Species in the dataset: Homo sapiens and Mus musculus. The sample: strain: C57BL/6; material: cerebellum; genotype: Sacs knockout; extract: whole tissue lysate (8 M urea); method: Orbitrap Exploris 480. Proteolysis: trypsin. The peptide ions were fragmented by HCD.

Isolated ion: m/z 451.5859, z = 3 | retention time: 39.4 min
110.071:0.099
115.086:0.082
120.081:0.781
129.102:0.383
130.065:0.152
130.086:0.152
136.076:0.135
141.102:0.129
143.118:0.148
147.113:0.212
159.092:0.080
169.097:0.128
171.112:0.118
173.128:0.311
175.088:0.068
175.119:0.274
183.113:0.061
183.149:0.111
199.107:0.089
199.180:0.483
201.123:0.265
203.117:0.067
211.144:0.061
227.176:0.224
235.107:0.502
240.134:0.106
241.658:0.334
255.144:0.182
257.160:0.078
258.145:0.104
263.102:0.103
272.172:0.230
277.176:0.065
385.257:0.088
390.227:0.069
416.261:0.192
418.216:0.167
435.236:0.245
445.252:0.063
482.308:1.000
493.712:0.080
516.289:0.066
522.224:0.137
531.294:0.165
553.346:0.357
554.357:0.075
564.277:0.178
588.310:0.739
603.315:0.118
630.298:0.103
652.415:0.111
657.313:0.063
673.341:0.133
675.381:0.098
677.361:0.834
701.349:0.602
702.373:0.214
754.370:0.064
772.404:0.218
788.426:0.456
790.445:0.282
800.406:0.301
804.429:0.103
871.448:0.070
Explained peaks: 175.119 -> y1 +R; 272.172 -> y2 +P; 385.257 -> y3 +L; 482.308 -> y4 +P; 241.658 -> y4 2+; 553.346 -> y5 +A; 277.176 -> y5 2+; 652.415 -> y6 +V; 630.298 -> b5; 800.406 -> b7 +AV; 871.448 -> b8 +A; 255.144 -> y2-NH3; 159.092 -> immonium W
Possible sequences:
- ADRWTAVAPLPR (prob. 0.99)
Modifications: none
Monoisotopic mass: 1351.7361 Da
Precursor mass error: -0.1 ppm
Explained intensity: 23%
Bonds covered: 7 of 11
From protein: Kelch repeat and BTB domain-containing protein 11 (Kbtbd11, Q8BNW9)
Protein's organism: Mus musculus
Residues the ladder does not order: A1-T5